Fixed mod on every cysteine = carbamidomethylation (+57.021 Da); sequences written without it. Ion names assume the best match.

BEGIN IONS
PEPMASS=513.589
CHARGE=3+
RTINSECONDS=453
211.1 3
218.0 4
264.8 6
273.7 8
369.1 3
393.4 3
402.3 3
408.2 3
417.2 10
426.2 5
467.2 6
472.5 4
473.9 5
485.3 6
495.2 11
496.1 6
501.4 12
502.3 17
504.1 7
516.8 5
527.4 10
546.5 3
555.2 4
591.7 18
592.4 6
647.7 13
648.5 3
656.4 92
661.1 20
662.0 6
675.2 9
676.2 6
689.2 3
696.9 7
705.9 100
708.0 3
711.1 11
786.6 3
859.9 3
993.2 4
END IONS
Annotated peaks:
  417.2 y3
  546.5 y4
  273.7 y4++
  675.2 y5
  402.3 y6++
  527.4 y8++
  591.7 y9++
  656.4 y10++
  705.9 y11++
  211.1 b2-NH3
  555.2 b5-H2O
  647.7 y10-NH3++ or y10-H2O++
Sequences that fit:
  KVEESYQEEKNR, 99%
Modified residues: none
Matched intensity: 61%
Bond coverage: 8 of 11
Protein's organism: Trichococcus patagoniensis
Residues the ladder does not order: S5-Y6, K10-R12

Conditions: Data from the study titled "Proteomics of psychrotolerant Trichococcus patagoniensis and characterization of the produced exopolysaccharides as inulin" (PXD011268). Sampled organism(s): Trichococcus patagoniensis. Protein cleavage by trypsin. How were the spectra acquired? On LTQ Orbitrap, using CID. Fragment m/z values are accurate only to about 0.5.